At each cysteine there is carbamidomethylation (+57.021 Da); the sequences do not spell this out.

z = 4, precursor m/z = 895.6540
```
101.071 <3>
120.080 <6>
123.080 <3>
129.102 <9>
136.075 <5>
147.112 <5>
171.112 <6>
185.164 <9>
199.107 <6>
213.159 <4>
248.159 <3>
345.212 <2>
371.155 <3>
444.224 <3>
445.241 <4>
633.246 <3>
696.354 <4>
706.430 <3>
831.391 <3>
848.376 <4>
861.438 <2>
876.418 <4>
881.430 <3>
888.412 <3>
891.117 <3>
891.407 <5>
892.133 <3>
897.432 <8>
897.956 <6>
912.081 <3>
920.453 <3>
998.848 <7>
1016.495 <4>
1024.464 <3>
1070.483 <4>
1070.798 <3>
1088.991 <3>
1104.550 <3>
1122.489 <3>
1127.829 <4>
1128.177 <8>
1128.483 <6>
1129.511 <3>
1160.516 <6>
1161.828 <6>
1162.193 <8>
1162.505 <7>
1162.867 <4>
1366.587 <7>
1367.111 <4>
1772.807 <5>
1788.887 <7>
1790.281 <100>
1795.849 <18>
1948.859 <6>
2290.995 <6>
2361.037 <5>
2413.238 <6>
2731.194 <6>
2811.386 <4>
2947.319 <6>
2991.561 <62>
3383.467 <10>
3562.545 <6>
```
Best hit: no reliable match
Precursor neutral mass: 3578.587 Da

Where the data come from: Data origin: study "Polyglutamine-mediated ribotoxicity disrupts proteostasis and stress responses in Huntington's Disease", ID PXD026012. Organisms in this study: Homo sapiens and Mus musculus. Sample details: method: HCD, Orbitrap MS/MS peak list (MaxQuant). The enzyme used for digestion was trypsin. Fragment peaks have been charge-reduced to 1+ wherever their charge could be determined.